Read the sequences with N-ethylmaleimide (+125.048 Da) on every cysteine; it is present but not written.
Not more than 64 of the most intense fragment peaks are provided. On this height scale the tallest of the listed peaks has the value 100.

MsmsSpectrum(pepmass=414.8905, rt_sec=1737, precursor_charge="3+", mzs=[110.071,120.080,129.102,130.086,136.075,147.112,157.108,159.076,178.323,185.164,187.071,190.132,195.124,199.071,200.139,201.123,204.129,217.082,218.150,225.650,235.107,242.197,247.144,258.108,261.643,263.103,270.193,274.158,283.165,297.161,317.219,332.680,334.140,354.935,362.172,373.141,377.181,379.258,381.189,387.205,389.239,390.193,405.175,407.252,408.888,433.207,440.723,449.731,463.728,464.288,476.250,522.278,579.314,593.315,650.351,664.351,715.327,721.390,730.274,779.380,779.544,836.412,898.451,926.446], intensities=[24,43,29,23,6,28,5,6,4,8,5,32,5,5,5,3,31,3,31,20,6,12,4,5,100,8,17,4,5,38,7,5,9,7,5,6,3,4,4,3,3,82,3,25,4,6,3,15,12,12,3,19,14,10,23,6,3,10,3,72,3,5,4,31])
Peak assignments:
| m/z | ion |
|---|---|
| 147.112 | y(1) |
| 218.150 | y(2) |
| 317.219 | y(3) |
| 464.288 | y(4) |
| 579.314 | y(5) |
| 650.351 | y(6) |
| 721.390 | y(7) |
| 836.412 | y(8) |
| 270.193 | b(2) |
| 407.252 | b(3) |
| 204.129 | b(3)^2 |
| 522.278 | b(4) |
| 261.643 | b(4)^2 |
| 593.315 | b(5) |
| 297.161 | b(5)^2 |
| 664.351 | b(6) |
| 332.680 | b(6)^2 |
| 779.380 | b(7) |
| 390.193 | b(7)^2 |
| 926.446 | b(8) |
| 463.728 | b(8)^2 |
| 129.102 | y(1)-H2O |
| 130.086 | y(1)-NH3 |
| 200.139 | y(2)-H2O |
| 201.123 | y(2)-NH3 |
| 389.239 | b(3)-H2O |
| 195.124 | b(3)-H2O^2 |
| 381.189 | b(7)-H2O^2 |
| 242.197 | a(2) |
| 379.258 | a(3) |
| 898.451 | a(8) |
| 408.888 | precursor-H2O^3 |
| 159.076 | int DA-CO |
| 187.071 | int DA |
| 235.107 | int DF-CO |
| 247.144 | int FV |
| 258.108 | int DAA |
| 263.103 | int DF |
| 334.140 | int ADF |
| 362.172 | int DFV |
| 405.175 | int AADF |
| 433.207 | int ADFV |
| 110.071 | imm H |
| 120.080 | imm F |
Peptide call: RIHDAADFVAK
Confidence in the match: secure
Modified residues: none; Calculated monoisotopic mass: 1241.6517 Da; Error: -1.6 ppm; Matched intensity: 85%; Bond coverage: 9 of 10; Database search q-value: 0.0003; Order not shown by the fragments: R1-I2

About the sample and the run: The study covers Yarrowia lipolytica and Rhodotorula toruloides. Conditions of this sample: strain: IFO0880; material: cells; method: label-free data-dependent acquisition, Orbitrap Fusion Lumos. The protease used was trypsin. For these spectra the fragmentation method was HCD.